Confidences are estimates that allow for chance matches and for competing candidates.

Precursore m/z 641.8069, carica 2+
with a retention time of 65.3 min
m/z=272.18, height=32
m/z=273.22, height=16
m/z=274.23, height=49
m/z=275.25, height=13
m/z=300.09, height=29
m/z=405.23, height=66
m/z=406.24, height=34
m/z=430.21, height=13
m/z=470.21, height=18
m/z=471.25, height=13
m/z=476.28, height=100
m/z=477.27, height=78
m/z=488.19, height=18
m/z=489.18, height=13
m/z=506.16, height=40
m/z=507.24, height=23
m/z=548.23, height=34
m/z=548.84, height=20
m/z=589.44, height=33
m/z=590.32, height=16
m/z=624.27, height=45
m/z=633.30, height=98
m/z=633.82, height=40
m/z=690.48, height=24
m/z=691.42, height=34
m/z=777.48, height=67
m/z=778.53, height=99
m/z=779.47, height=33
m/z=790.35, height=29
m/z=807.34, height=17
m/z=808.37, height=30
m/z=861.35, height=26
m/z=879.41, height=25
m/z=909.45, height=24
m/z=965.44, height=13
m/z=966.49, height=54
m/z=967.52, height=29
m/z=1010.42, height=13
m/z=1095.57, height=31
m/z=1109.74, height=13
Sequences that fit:
1. STEGMSTIAMVR [firm]
Modified residues: none
Chemical formula: C51H91N15O19S2
Bonds covered: 7 of 11
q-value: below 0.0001
Measured neutral mass: 1281.599 Da
Peak annotations: 274.23: y2; 300.09: b3-18; 405.23: y3; 476.28: y4; 488.19: b5-18; 506.16: b5; 589.44: y5; 590.32: y5 isotope; 633.30: parent-18(2+); 690.48: y6; 777.48: y7; 807.34: b8; 965.44: y9

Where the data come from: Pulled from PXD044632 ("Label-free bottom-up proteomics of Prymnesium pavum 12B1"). The sample is from Prymnesium parvum. Sample conditions: strain: 12B1; material: lyophilized cell pellet; extract: tryptic peptides (urea/SDS lysate). Protease: trypsin. Fragment spectra were generated by CID and measured on Orbitrap Fusion. Fragments were measured at unit resolution, so match them within 0.5 m/z.